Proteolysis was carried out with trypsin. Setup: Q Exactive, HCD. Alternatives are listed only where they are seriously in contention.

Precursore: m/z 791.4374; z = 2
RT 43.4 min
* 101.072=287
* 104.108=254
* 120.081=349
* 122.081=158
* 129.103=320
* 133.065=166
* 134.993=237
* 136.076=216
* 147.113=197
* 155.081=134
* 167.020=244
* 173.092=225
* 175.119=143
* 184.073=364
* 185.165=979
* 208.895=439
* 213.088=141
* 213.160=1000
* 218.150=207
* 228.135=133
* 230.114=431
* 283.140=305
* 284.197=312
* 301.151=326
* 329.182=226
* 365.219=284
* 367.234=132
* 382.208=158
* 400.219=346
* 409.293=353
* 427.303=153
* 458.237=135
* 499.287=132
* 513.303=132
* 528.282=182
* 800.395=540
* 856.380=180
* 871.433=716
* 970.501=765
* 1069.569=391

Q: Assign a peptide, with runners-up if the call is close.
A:
1) LVATQVVAGTNYFAK	99%

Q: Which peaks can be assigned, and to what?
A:
  101.07 imm(Q)
  120.08 imm(F)
  129.10 y1-H2O
  136.08 imm(Y)
  147.11 y1
  155.08 internal-AT-H2O
  173.09 internal-AT
  185.17 a2
  213.16 b2
  218.15 y2
  228.14 internal-QV
  230.11 internal-TQ
  283.14 internal-ATQ-H2O
  284.20 b3
  301.15 internal-ATQ
  329.18 internal-TQV
  365.22 y3
  367.23 b4-H2O
  400.22 internal-VATQ
  513.30 b5
  528.28 y4
  800.40 y7
  871.43 y8
  970.50 y9
  1069.57 y10